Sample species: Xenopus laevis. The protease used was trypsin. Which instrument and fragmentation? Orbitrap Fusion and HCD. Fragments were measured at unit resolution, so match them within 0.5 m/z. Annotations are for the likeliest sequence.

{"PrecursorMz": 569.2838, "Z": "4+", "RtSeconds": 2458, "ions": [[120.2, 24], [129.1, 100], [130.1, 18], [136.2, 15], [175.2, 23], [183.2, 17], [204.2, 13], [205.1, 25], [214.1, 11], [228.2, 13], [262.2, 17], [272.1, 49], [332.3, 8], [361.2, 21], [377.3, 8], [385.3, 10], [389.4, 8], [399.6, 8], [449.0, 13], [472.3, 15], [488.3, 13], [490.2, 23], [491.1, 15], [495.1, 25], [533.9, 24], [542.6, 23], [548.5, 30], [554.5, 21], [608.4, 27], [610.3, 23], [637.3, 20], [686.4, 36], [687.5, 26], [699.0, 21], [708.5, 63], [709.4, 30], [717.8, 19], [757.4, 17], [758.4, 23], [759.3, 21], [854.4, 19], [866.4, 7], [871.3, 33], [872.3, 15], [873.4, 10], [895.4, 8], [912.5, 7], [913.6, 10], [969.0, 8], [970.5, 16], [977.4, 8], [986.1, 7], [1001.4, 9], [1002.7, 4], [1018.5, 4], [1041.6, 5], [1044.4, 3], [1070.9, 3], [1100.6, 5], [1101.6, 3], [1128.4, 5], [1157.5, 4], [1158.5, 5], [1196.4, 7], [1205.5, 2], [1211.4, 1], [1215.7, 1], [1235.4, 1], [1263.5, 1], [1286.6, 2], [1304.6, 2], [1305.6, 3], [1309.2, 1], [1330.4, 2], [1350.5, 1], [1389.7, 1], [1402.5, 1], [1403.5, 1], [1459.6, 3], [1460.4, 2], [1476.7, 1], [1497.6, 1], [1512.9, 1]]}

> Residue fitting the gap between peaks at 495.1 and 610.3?
Peak-to-peak difference 115.2; matches aspartate (D), residue mass 115.0.

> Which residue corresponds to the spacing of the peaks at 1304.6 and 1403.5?
The difference is 98.9, which corresponds to valine (V), residue mass 99.1.

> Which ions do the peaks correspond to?
129.1 = y1-H2O; 136.2 = immonium Y; 204.2 = y2; 205.1 = b2; 332.3 = y3; 495.1 = y4; 608.4 = b11-H2O²⁺; 610.3 = y5; 686.4 = y12²⁺; 757.4 = y6; 854.4 = y7-NH3; 871.3 = y7; 872.3 = y7 iso1; 970.5 = y8; 986.1 = y17²⁺; 1001.4 = b9-NH3; 1018.5 = b9; 1041.6 = y9; 1304.6 = b12; 1403.5 = b13

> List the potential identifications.
FGVQTDRVDQSAVNFDYKGK
Estimated confidence: very high, 99%

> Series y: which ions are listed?
y2, y3, y4, y5, y6, y7, y8, y9, y12 and y17.

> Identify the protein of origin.
Cortactin S homeolog (cttn.S, B7ZQN6), residues 123 to 142; number of other genes with the same peptide: 1.